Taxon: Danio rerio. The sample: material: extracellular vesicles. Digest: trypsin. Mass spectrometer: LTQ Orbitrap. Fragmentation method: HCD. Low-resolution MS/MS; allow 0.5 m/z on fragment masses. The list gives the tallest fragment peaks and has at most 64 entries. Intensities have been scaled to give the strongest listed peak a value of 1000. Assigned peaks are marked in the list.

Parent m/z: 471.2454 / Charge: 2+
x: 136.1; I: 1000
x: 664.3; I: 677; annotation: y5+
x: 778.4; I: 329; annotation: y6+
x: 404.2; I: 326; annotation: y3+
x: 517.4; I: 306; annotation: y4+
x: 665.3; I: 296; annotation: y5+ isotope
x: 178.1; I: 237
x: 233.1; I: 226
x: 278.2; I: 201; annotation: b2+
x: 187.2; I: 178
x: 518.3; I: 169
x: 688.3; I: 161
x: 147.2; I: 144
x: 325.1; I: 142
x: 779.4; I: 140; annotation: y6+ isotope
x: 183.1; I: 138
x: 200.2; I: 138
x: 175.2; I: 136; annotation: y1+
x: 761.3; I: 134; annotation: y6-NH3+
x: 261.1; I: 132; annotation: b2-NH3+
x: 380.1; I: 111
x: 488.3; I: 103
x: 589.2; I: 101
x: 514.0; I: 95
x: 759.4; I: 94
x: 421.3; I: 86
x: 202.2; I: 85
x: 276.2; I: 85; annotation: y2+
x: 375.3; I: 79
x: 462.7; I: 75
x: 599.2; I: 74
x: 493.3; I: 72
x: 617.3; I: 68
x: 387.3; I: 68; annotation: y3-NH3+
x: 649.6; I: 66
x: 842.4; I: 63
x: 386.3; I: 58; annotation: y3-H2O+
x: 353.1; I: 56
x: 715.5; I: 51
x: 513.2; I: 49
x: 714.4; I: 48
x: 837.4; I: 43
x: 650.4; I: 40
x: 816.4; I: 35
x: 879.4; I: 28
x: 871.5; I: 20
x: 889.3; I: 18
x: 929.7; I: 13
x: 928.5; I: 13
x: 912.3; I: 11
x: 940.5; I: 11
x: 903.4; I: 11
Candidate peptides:
#1 YNFLQTR, secure, 99%
PTMs: none
Molecular formula: C43H64N12O12
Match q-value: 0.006
Protein match: Mannosyl-oligosaccharide glucosidase isoform X1 (mogs, A0AC58JCS0)
Taxon: Danio rerio
Residues the ladder does not order: none